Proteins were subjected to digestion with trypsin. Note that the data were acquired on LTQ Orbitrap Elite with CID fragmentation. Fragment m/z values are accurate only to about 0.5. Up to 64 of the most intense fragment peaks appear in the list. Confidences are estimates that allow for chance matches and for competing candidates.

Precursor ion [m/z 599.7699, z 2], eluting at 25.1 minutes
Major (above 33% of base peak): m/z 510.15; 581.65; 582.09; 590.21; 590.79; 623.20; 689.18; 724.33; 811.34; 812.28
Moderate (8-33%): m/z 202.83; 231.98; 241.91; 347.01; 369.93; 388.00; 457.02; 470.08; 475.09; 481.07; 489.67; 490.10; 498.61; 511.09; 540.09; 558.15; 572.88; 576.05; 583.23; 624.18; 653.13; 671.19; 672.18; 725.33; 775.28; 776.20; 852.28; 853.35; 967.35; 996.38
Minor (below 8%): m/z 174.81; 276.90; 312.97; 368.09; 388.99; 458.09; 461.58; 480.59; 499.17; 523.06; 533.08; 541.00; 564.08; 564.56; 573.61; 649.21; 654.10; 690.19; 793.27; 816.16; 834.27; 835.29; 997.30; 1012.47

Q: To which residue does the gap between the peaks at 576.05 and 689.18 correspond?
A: Subtraction gives 113.13, which matches the residue mass of leucine or isoleucine (L/I) (113.08).

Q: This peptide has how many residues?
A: 11 amino acid residues.

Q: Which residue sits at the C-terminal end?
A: Arginine [R].

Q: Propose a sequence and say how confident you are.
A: DSGQSTLYDGR, probability 99%

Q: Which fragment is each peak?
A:
202.83  b2
231.98  y2 or a3
241.91  b3-H2O
347.01  y3
369.93  b4-H2O
388.00  b4
388.99  b4 13C
457.02  b5-H2O
470.08  y8++
475.09  b5
489.67  y9-H2O++
498.61  y9++
510.15  y4
511.09  y4 13C
558.15  b6-H2O
576.05  b6
590.79  precursor-H2O++
623.20  y5
624.18  y5 13C
671.19  b7-H2O
689.18  b7
690.19  b7 13C
724.33  y6
725.33  y6 13C
793.27  y7-H2O
811.34  y7
812.28  y7 13C
834.27  b8-H2O
852.28  b8
853.35  b8 13C
967.35  b9
996.38  y9
997.30  y9 13C

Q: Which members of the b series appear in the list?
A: b2, b4, b5, b6, b7, b8 and b9.

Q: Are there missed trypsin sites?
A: Missed cleavages: none.

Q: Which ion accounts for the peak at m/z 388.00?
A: The signal at m/z 388.00 corresponds to b4, namely the first 4 residues (DSGQ), charge 1+.

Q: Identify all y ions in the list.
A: y3, y4, y5, y6, y7, y8 and y9.